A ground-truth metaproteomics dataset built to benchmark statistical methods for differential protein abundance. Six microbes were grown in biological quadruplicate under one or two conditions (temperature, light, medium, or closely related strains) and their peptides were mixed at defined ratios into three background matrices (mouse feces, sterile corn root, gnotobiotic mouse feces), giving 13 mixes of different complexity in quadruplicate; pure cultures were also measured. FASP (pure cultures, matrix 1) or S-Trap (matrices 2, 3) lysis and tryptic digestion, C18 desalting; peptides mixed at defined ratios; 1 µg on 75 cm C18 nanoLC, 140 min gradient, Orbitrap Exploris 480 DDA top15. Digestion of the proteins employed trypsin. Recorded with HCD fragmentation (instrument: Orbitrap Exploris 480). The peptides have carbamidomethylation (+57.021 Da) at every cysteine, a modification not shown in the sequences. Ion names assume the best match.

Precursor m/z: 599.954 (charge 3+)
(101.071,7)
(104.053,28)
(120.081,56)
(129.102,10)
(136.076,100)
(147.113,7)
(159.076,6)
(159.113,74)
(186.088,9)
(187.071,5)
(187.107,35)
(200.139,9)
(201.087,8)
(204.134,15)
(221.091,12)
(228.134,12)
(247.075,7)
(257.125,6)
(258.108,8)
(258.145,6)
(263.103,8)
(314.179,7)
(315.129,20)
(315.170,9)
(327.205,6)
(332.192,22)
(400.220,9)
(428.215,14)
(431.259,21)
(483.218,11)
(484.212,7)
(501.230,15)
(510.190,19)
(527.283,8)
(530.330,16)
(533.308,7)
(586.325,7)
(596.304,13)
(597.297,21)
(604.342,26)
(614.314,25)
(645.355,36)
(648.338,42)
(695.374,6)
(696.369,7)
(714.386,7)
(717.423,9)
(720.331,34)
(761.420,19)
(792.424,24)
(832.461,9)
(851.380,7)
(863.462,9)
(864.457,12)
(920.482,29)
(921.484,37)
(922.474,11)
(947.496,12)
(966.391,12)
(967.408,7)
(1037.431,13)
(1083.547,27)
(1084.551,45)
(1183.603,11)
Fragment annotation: {"immonium M": 104.053, "y1-H2O": 129.102, "y1": 147.113, "a2": 159.076, "b2": 187.071, "int(DAA)": 258.108, "b5": 510.190, "y5": 533.308, "y11 2+": 596.304, "y6": 648.338, "b7": 720.331, "y7": 761.420, "y8": 832.461, "b8": 851.380, "y9": 947.496, "b9": 966.391, "b10": 1037.431}
Likeliest peptide: DADHAPLMDAIDAAMLK
Estimated probability: 99%
Modified residues: none; Elemental formula: C76H124N20O26S2; Intensity explained: 22%; Backbone bonds with an ion: 10 of 16; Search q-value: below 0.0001
Looks chimeric with: SVAENIVYGAFDVVQGK, charge 3, m/z 599.31; its peaks: b2 187.107, y2 204.134, b3 258.145, y3 332.192, y4 431.259, b5 501.230, y5 530.330, b6 614.314, y6 645.355, y7 792.424, y8 863.462, y9 920.482, y10 1083.547